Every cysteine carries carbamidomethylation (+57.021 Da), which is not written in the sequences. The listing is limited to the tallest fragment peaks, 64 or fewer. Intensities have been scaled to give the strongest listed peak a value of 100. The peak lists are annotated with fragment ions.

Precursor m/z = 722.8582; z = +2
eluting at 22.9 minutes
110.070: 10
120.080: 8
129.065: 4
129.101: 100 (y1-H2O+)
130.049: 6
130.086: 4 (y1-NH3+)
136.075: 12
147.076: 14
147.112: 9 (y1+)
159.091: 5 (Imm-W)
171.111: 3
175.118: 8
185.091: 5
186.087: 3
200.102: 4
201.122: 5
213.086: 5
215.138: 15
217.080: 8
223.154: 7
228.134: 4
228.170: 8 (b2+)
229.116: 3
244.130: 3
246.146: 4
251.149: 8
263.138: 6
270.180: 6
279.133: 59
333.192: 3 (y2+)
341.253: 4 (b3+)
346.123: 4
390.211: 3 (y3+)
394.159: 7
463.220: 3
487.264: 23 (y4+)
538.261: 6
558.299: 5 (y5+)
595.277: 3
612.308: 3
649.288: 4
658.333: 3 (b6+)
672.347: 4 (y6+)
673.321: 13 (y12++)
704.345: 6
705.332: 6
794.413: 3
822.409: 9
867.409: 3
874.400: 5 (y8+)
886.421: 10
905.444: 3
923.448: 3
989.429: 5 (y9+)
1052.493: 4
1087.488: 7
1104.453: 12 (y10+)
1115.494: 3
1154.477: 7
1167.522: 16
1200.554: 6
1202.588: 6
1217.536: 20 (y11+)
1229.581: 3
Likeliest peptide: VKLDDSDNAPGWK
Confidence: secure
Formula: C63H97N17O22
Theoretical neutral mass: 1443.6994 Da
Precursor error: +1.7 ppm
Share of listed intensity explained: 40%
Backbone bonds with an ion: 12 of 12
Order not fixed by the main ion series: none

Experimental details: The sample: organism: human gut metagenome; material: feces (ex vivo cultured gut microbiota). The protease used was trypsin. Spectra from Orbitrap Exploris 480, fragmentation method HCD.